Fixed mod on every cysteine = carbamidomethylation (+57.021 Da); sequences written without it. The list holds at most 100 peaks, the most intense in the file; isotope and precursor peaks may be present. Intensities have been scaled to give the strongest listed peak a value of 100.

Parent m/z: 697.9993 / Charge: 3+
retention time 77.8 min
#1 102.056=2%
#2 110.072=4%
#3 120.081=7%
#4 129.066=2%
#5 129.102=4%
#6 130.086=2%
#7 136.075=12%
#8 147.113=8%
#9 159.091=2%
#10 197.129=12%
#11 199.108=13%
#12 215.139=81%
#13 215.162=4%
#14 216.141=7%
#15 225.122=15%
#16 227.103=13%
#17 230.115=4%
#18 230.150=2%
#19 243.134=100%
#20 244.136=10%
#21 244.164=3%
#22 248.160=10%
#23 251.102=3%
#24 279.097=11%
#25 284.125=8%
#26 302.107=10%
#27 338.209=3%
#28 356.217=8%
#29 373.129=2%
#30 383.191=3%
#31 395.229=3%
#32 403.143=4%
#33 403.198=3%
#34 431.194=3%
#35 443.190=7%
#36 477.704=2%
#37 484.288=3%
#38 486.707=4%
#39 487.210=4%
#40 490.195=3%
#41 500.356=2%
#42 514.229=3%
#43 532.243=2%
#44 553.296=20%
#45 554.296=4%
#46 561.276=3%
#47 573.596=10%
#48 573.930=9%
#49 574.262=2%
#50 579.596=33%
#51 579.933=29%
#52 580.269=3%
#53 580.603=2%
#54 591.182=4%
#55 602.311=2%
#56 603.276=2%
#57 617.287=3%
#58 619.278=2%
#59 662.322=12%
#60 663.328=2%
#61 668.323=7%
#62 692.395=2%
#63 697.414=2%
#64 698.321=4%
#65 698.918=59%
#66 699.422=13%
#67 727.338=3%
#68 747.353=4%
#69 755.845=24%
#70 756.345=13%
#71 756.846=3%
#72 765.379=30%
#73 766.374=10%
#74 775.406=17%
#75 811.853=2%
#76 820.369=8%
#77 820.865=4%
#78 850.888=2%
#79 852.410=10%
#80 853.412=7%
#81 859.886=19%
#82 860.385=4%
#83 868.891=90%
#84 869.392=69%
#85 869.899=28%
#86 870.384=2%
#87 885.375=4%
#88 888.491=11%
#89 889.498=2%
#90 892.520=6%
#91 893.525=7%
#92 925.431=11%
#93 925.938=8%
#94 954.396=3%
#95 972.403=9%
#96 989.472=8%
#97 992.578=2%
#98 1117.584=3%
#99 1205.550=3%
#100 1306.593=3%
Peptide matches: {"ELLPEGFTSEHSPN(+0.98)GTFTK": "99%"}
Modifications: deamidation on N14 | Molecular formula: C93H138N22O33 | Theoretical neutral mass: 2090.9797 Da | Explained intensity: 71% | Backbone bonds with an ion: 15 of 18 | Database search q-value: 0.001 | Protein: Isoleucine--tRNA ligase (ileS, A0A3Q8CCH4) | Location: 504-522 | Protein's organism: Liquorilactobacillus hordei
Fragment ions: 102.056 is a1 | 110.072 is imm(H) | 120.081 is imm(F) | 129.102 is y1-H2O | 130.086 is y1-NH3 | 147.113 is y1 | 199.108 is int PE-CO | 215.139 is a2 | 216.141 is a2 M+1 | 225.122 is b2-H2O | 227.103 is int PE | 230.150 is y2-H2O | 243.134 is b2 | 244.136 is b2 M+1 | 248.160 is y2 | 284.125 is int PEG | 338.209 is b3-H2O | 356.217 is b3 | 383.191 is y7++ | 395.229 is y3 | 431.194 is int PEGF | 532.243 is int PEGFT | 553.296 is y5 | 554.296 is y5 M+1 | 579.596 is y16+++ | 579.933 is y16+++ M+1 | 580.269 is y16+++ M+2 | 580.603 is y16+++ M+3 | 603.276 is y11++ | 668.323 is y6 | 727.338 is y13++ | 755.845 is y14++ | 756.345 is y14++ M+1 | 756.846 is y14++ M+2 | 765.379 is y7 | 811.853 is y15-NH3++ | 820.369 is y15++ | 820.865 is y15++ M+1 | 852.410 is y8 | 853.412 is y8 M+1 | 859.886 is y16-H2O++ | 860.385 is y16-H2O++ M+1 | 868.891 is y16++ | 869.392 is y16++ M+1 | 869.899 is y16++ M+2 | 925.431 is y17++ | 925.938 is y17++ M+1 | 989.472 is y9 | 1205.550 is y11 | 1306.593 is y12

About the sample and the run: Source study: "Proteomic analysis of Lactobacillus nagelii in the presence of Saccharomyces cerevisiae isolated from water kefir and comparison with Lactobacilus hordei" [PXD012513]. The sample: organism: Liquorilactobacillus hordei; strain: TMW 1.1822; material: whole culture cells; treatment: none (single culture); time: 10 hour; medium: water kefir medium. The protease here was trypsin. The peptide ions were fragmented by HCD; the mass spectrometer was Q Exactive HF.